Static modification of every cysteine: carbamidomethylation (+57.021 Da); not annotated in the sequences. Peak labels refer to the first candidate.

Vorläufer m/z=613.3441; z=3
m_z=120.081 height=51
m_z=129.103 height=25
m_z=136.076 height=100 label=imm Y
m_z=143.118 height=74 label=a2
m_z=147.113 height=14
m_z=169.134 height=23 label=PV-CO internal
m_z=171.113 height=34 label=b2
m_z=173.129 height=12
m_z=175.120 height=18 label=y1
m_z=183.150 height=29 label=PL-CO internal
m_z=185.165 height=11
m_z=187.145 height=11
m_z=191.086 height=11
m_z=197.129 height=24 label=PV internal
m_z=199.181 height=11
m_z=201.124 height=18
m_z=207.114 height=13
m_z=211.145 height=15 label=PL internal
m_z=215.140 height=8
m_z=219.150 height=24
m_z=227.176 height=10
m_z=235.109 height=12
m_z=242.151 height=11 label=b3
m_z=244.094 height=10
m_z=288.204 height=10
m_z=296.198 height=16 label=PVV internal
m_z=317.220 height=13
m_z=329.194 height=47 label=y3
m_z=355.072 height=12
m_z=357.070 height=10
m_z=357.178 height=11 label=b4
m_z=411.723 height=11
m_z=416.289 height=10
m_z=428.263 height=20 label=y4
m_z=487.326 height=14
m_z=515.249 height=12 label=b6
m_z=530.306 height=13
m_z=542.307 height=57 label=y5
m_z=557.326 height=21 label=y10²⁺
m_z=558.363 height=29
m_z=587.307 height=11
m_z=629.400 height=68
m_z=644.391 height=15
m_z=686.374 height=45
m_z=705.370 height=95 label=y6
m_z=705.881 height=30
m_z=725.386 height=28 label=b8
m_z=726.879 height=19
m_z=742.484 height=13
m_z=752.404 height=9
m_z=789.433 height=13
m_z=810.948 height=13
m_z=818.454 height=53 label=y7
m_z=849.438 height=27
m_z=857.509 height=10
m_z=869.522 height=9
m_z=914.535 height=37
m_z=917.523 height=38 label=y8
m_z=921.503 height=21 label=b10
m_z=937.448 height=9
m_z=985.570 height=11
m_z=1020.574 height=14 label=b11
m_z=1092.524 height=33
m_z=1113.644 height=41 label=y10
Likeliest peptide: AVADASPLPVVLYNVPGR (confidence 0.99)
Elemental formula: C84H136N22O24; Theoretical neutral mass: 1837.0098 Da; Precursor error: +0.4 ppm; Intensity explained: 52%; Backbone bonds with an ion: 12 of 17; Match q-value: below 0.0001
Apparently also in the isolation window: KEISEVYAGDIAAAVGLK (3+, m/z 612.00): y1 147.113, y3 317.220, y4 416.289, y5 487.326, y6 558.363, b5 587.307, y7 629.400, b6 686.374, y8 742.484, b7 849.438, y9 857.509, y10 914.535, y11 985.570, b10 1092.524

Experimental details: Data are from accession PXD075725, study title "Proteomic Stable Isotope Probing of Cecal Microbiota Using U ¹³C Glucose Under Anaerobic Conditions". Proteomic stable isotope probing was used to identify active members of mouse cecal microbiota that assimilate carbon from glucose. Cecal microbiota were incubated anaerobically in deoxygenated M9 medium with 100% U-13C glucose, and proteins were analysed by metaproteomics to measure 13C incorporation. Digestion enzyme: trypsin. Measured on Orbitrap Fusion Lumos (HCD).